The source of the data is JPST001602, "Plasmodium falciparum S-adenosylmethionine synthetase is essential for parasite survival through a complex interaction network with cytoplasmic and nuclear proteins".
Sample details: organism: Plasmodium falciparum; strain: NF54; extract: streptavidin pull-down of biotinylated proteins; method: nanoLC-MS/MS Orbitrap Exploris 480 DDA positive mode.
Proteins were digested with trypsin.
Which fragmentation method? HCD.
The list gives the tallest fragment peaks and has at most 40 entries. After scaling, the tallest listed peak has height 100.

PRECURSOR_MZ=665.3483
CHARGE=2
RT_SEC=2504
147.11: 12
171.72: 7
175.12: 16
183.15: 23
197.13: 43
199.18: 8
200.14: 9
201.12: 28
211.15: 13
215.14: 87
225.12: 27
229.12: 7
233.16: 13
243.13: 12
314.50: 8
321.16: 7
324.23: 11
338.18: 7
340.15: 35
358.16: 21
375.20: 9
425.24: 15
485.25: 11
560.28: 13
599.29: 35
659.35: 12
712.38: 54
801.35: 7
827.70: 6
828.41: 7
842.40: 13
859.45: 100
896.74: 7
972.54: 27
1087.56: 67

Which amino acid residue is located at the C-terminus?
Arginine (R).

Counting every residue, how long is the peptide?
Residue count: 10.

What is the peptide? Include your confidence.
  EIDIFLNFYR (confident, 99%)

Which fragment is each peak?
y1 175.12
ID-CO internal 201.12
a2 215.14
b2-H2O 225.12
ID internal 229.12
b2 243.13
y2-NH3 321.16
y2 338.18
b3-H2O 340.15
b3 358.16
FLN internal 375.20
y3 485.25
y4 599.29
y5 712.38
b7-NH3 828.41
y6 859.45
y7 972.54
y8 1087.56

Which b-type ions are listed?
b2 and b3.

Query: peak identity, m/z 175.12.
m/z 175.12 corresponds to y1, i.e. the last residue (R), charge 1+.

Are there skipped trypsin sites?
Zero missed sites.

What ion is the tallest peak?
Peak at m/z 859.45, assigned y6: the last 6 residues (FLNFYR), charge 1+.